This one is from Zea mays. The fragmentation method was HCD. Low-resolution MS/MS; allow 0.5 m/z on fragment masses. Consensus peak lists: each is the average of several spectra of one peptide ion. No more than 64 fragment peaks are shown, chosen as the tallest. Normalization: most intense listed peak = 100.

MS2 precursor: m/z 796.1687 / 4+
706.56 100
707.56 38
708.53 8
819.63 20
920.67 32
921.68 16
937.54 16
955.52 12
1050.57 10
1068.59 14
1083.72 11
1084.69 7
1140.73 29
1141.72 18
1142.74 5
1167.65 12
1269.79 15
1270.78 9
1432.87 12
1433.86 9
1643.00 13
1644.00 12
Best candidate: TTGIVLDSGDGVSHTVPIYEGYTLPHAILR (0.90)
Modifications: none; Calculated mass: 3180.6455 Da; Explained intensity: 85%; Bond coverage: 9 of 29; Stretches of unproven order: T1-I4, V5-V16, P17-I18, P25-R30
Explained peaks:
706.56,y6
707.56,y6 isotope
819.63,y7
920.67,y8
921.68,y8 isotope
937.54,y26 3+
1083.72,y9
1084.69,y9 isotope
1140.73,y10
1141.72,y10 isotope
1269.79,y11
1270.78,y11 isotope
1432.87,y12
1433.86,y12 isotope
1643.00,y14
1644.00,y14 isotope